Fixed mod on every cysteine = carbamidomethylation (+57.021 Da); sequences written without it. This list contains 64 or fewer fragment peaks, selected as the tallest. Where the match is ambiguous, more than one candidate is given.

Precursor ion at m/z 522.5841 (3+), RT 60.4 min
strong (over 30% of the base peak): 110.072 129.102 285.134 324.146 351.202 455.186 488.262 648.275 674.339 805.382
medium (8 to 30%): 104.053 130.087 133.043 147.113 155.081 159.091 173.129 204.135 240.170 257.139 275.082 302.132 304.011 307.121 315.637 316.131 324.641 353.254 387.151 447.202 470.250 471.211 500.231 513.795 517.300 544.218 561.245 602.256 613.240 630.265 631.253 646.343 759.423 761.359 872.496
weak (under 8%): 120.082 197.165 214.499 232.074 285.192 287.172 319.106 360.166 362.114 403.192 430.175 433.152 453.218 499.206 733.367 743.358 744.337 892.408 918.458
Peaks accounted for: {"y1+ +K": 147.113, "y2+ +G": 204.135, "y3+ +F": 351.202, "y4+ +H": 488.262, "y5+ +W": 674.339, "y6+ +M": 805.382, "y6++": 403.192, "y7+ +I": 918.458, "b3+ +KSA": 287.172, "b4+ +C": 447.202, "b5+ +N": 561.245, "b6+ +S": 648.275, "b6++": 324.641, "b7+ +I": 761.359, "b8+ +M": 892.408, "y1-H2O+": 129.102, "y1-NH3+": 130.087, "y4-H2O+": 470.250, "b4-NH3+": 430.175, "b5-NH3+": 544.218, "b6-H2O+": 630.265, "b6-NH3+": 631.253, "b6-H2O++": 315.637, "b6-NH3++": 316.131, "b7-H2O+": 743.358, "b7-NH3+": 744.337, "a7+": 733.367, "int. AC": 232.074, "int. HF-CO": 257.139, "int. CN": 275.082, "int. HF": 285.134, "int. SAC": 319.106, "int. WH": 324.146, "int. CNS": 362.114, "int. SACN": 433.152, "int. MWH": 455.186, "int. WHF": 471.211, "int. MWHF": 602.256, "immonium M": 104.053, "immonium H": 110.072, "immonium F": 120.082, "immonium C(cam)": 133.043, "immonium W": 159.091}
Putative IDs:
1) KSACNSIMWHFGK [almost certain, 99%]
Modified residues: only the fixed ones
Monoisotopic mass: 1564.7279 Da
Precursor error: +1.6 ppm
Share of listed intensity explained: 78%
Source protein: Aconitate hydratase B (acnB, A0AAI8QH17)
Residues: 249-261
Observed mass: 1564.730 Da

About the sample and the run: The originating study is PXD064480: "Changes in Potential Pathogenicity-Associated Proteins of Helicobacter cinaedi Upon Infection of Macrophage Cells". The sample was obtained from Helicobacter cinaedi CCUG 18818 = ATCC BAA-847. Sample details: strain: ATCC BAA-847. Digestion: trypsin. What were the spectra measured on? Q Exactive HF.